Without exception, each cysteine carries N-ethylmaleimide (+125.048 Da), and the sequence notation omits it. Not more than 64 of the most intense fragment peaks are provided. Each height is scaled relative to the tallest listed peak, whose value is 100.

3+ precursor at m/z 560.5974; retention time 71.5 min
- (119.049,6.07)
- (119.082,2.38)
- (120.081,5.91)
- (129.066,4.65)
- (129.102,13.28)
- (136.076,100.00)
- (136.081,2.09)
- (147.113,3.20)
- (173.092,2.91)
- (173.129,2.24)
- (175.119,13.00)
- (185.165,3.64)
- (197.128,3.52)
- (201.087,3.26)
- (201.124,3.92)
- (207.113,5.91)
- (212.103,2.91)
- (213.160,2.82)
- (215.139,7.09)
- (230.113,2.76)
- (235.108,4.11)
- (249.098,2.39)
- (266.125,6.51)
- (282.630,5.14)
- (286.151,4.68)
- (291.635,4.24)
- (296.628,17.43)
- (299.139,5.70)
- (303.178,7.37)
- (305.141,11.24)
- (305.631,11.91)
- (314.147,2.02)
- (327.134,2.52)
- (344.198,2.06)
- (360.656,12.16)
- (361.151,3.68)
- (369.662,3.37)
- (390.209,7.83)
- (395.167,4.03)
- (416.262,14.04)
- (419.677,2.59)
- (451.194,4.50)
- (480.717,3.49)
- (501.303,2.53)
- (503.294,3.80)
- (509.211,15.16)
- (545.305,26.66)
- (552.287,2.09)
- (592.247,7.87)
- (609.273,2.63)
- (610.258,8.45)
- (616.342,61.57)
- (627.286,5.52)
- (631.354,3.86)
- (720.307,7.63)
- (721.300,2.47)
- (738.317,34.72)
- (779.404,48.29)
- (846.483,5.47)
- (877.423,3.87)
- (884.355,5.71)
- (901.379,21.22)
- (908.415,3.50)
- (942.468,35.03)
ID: HQENTQYYAEIQR
Probability: 99%
Mods: none; Formula: C72H106N22O25; Monoisotopic mass: 1678.7699 Da; Precursor mass error: +0.3 ppm; Bonds covered: 11 of 12; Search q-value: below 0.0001; Source protein: Golgi microtubule-associated protein, isoform D (Gmap, A0A4D6K5M0); Protein positions: 943-955; Observed mass: 1678.770 Da; Order not shown by the fragments: H1-Q2
Interpreted peaks: 136.076 = imm. Y, 173.092 = internal AE-CO, 175.119 = y1+, 201.087 = internal AE, 207.113 = internal YA-CO, 212.103 = internal TQ-H2O, 230.113 = internal TQ, 235.108 = internal YA, 249.098 = b2-NH3+, 266.125 = b2+, 286.151 = y2-NH3+, 296.628 = b5-H2O++, 299.139 = internal YY-CO, 303.178 = y2+, 305.631 = b5++, 327.134 = internal YY, 360.656 = b6-H2O++, 361.151 = b6-NH3++, 369.662 = b6++, 390.209 = y6++, 395.167 = b3+, 416.262 = y3+, 451.194 = b7++, 509.211 = b4+, 545.305 = y4+, 592.247 = b5-H2O+, 610.258 = b5+, 616.342 = y5+, 720.307 = b6-H2O+, 738.317 = b6+, 779.404 = y6+, 884.355 = b7-NH3+, 901.379 = b7+, 942.468 = y7+

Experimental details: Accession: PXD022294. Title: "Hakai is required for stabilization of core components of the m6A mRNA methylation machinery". Species of origin: Drosophila melanogaster. Conditions of this sample: strain: S2R+; material: cells; genotype: control knockdown (lacZ dsRNA). Protease used: trypsin. Instrument: Q Exactive Plus; fragmentation: HCD.